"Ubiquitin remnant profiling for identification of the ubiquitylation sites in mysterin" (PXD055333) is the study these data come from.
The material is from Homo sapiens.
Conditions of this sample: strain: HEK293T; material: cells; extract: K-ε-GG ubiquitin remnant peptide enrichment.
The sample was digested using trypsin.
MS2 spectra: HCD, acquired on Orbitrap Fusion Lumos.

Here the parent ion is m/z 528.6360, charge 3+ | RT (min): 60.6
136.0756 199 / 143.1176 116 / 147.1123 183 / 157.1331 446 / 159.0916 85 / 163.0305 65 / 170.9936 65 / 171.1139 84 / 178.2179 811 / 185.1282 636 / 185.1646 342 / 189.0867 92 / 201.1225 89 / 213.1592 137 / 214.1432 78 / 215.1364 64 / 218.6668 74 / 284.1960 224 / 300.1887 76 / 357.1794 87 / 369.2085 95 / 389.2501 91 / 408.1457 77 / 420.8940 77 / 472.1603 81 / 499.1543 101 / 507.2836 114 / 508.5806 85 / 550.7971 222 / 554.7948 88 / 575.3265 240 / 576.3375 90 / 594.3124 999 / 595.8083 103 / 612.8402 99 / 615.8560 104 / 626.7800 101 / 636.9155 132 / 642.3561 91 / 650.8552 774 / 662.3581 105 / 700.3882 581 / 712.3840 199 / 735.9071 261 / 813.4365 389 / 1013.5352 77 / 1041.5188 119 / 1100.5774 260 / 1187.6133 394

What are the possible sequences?
LAVLSSSLTHWK[+114.0429]K [98%]

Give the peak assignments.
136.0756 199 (n/a) / 143.1176 116 (int AV-CO) / 147.1123 183 (y1) / 157.1331 446 (a2) / 159.0916 85 (Imm-W) / 163.0305 65 (n/a) / 170.9936 65 (n/a) / 171.1139 84 (int AV) / 178.2179 811 (n/a) / 185.1282 636 (b2) / 185.1646 342 (int VL-CO) / 189.0867 92 (n/a) / 201.1225 89 (int LS) / 213.1592 137 (int VL) / 214.1432 78 (n/a) / 215.1364 64 (int LT) / 218.6668 74 (n/a) / 284.1960 224 (b3) / 300.1887 76 (int VLS) / 357.1794 87 (n/a) / 369.2085 95 (n/a) / 389.2501 91 (y2) / 408.1457 77 (n/a) / 420.8940 77 (n/a) / 472.1603 81 (n/a) / 499.1543 101 (n/a) / 507.2836 114 (y7 2+) / 508.5806 85 (n/a) / 550.7971 222 (y8 2+) / 554.7948 88 (n/a) / 575.3265 240 (y3) / 576.3375 90 (n/a) / 594.3124 999 (y9 2+) / 595.8083 103 (n/a) / 612.8402 99 (n/a) / 615.8560 104 (n/a) / 626.7800 101 (n/a) / 636.9155 132 (n/a) / 642.3561 91 (n/a) / 650.8552 774 (y10 2+) / 662.3581 105 (n/a) / 700.3882 581 (y11 2+) / 712.3840 199 (y4) / 735.9071 261 (y12 2+) / 813.4365 389 (y5) / 1013.5352 77 (n/a) / 1041.5188 119 (n/a) / 1100.5774 260 (y8) / 1187.6133 394 (y9)

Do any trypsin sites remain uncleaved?
No site was missed.

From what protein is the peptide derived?
Ragulator complex protein LAMTOR1 (LAMTOR1, Q6IAA8), residues 92 to 104.

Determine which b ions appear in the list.
b2 and b3.